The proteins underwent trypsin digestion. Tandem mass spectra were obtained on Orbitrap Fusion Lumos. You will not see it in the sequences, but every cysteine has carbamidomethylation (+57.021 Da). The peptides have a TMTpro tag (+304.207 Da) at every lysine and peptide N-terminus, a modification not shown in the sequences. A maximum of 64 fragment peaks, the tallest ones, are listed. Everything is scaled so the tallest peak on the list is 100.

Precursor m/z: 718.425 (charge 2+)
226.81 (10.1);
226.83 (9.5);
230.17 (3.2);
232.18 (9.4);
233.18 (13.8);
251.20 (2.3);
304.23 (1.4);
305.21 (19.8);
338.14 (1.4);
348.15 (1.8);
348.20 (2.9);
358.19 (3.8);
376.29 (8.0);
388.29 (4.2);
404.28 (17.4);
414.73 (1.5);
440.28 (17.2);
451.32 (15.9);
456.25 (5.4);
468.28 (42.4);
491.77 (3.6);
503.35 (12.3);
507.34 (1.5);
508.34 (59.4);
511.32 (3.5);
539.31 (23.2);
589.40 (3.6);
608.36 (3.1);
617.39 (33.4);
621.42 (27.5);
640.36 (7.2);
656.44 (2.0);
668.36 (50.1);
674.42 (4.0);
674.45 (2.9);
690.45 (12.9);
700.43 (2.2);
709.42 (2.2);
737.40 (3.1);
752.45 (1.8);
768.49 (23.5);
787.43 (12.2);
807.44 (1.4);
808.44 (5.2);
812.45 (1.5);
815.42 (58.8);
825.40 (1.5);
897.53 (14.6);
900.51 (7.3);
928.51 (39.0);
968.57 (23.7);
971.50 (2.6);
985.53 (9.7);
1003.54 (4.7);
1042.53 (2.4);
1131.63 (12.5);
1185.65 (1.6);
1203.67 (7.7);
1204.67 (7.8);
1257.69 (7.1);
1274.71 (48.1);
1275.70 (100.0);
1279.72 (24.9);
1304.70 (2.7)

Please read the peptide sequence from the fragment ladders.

The uncharged mass of the precursor at m/z 718.425 (2+) is 1434.835 Da.

y series | from C-terminus | start H2O + H+ (19.018):
y1 451.32: +432.30 = K(+304.21)
y2 508.34: +57.02 = G
y3 621.42: +113.08 = L/I
y4 768.49: +147.07 = F
y5 897.53: +129.04 = E
y6 968.57: +71.04 = A
Gap from the last y ion to MH+: 467.27 = Y with the terminal +304.21

Beginning at a proton (1.007), read the b ions from the N-terminus:
b1 468.28: +467.27 = Y with the terminal +304.21
b2 539.31: +71.03 = A
b3 668.36: +129.05 = E
b4 815.42: +147.06 = F
b5 928.51: +113.09 = L/I
b6 985.53: +57.02 = G
MH+ minus water minus the last b ion: 432.30 = K(+304.21)

Assigned peptide YAEFIGK, theoretical mass 1434.837 Da. These steps cannot tell L from I.

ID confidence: almost certain
Interpreted peaks: cleaved tag 305.21; AEF internal 348.15; a1+ 440.28; y1+ 451.32; b1+ 468.28; y2+ 508.34; a2+ 511.32; b2+ 539.31; y3+ 621.42; a3+ 640.36; b3+ 668.36; precursor-H2O++ 709.42; y4+ 768.49; a4+ 787.43; b4+ 815.42; y5+ 897.53; a5+ 900.51; b5+ 928.51; y6+ 968.57; b6+ 985.53